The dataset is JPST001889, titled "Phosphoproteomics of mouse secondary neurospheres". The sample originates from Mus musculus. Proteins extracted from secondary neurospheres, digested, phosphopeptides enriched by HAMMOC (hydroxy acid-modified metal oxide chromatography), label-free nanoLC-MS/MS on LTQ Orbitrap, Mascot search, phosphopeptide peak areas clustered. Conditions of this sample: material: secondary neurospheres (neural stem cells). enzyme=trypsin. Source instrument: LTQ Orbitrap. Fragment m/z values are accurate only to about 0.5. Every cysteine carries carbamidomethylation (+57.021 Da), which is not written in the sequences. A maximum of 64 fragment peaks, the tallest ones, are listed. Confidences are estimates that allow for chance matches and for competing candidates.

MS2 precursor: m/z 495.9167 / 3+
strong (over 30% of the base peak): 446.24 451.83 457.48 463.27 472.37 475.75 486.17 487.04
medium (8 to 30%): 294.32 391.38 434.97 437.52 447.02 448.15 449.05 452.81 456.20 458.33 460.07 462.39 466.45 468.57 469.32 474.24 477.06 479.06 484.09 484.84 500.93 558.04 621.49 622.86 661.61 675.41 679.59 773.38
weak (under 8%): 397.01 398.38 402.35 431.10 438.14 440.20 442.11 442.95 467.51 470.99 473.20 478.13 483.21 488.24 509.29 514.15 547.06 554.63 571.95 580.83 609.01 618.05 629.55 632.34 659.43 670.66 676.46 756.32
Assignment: KLEDVKNS[+79.9663]PTFK, weak; alternatively KLEDVKNSPT[+79.9663]FK, weak
The peaks do not settle the modification site.
Assigned peaks, taking the likeliest candidate:
294.32,y(2)
773.38,y(6)
500.93,y(8)²⁺
622.86,y(10)²⁺
679.59,y(11)²⁺
486.17,b(4)
474.24,y(4)-H2O
402.35,y(7)-H3PO4²⁺
509.29,y(9)-H3PO4²⁺
449.05,b(8)-H3PO4²⁺
621.49,b(11)-H3PO4²⁺
463.27,parent-H3PO4³⁺